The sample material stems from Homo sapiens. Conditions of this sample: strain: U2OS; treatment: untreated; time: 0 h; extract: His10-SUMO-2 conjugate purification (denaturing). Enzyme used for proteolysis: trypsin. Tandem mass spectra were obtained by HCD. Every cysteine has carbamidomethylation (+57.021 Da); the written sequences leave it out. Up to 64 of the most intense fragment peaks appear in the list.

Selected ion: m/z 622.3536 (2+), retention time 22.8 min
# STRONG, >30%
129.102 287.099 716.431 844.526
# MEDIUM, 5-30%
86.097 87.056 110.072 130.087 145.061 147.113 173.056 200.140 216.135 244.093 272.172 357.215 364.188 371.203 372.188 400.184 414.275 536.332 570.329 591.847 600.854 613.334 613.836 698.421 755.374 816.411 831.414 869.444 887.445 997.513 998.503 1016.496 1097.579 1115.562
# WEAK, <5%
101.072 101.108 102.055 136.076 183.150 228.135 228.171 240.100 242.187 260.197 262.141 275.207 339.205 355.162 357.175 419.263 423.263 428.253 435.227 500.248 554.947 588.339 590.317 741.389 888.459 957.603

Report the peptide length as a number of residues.
Peptide length = 11 residues.

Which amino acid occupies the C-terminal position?
Lysine, K.

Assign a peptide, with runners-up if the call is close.
(carb)-ENIKPSLGSKK
ID confidence: very strong
Next best: nothing close

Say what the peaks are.
86.097 [imm. L/I] | 87.056 [imm. N] | 101.108 [imm. K] | 102.055 [imm. E] | 129.102 [y1-H2O] | 130.087 [y1-NH3] | 145.061 [a1] | 147.113 [y1] | 173.056 [b1] | 200.140 [internal NI-CO] | 216.135 [internal SK] | 228.135 [internal NI] | 242.187 [internal IK] | 275.207 [y2] | 287.099 [b2] | 372.188 [a3] | 400.184 [b3] | 419.263 [y4] | 536.332 [y10²⁺] | 570.329 [internal PSLGSK] | 613.836 [p-NH3²⁺] | 698.421 [y7-H2O] | 716.431 [y7] | 844.526 [y8] | 957.603 [y9] | 1097.579 [b10]
Probable co-eluting peptide: KVEAPETNIDK [z=2] - 228.171 [b2] | 262.141 [y2] | 357.215 [b3] | 428.253 [b4] | 590.317 [y5] | 816.411 [y7] | 887.445 [y8] | 1016.496 [y9] | 1115.562 [y10]